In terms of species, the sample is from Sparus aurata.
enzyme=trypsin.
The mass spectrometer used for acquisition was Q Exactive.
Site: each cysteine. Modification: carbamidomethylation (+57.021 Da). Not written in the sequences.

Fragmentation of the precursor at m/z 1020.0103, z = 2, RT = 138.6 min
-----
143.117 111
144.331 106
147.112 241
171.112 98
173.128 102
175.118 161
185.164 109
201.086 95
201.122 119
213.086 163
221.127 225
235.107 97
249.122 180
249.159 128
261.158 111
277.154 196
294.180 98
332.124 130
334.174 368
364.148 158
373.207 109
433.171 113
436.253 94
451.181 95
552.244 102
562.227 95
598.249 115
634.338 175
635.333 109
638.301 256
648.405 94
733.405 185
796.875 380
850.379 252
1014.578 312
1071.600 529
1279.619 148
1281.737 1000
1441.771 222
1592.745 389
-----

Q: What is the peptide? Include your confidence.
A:
1. TFDSFCPLGPALVTTDAVK - 0.99

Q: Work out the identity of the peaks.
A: 147.112 (y1), 634.338 (y6), 733.405 (y7), 1014.578 (y10), 1071.600 (y11), 1281.737 (y13), 1441.771 (y14), 249.122 (b2), 364.148 (b3), 451.181 (b4), 598.249 (b5), 433.171 (b4-H2O), 221.127 (a2), 143.117 (internal-LG-CO), 171.112 (internal-LG), 173.128 (internal-VT-CO), 201.122 (internal-VT), 235.107 (internal-SF), 436.253 (internal-PLGPA)

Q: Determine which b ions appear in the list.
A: b2, b3, b4 and b5.

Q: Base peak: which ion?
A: mz=1281.737; ion=y13; description=the last 13 residues (PLGPALVTTDAVK), charge 1+

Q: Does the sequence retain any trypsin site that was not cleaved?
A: The peptide contains none.

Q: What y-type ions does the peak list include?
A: y1, y6, y7, y10, y11, y13 and y14.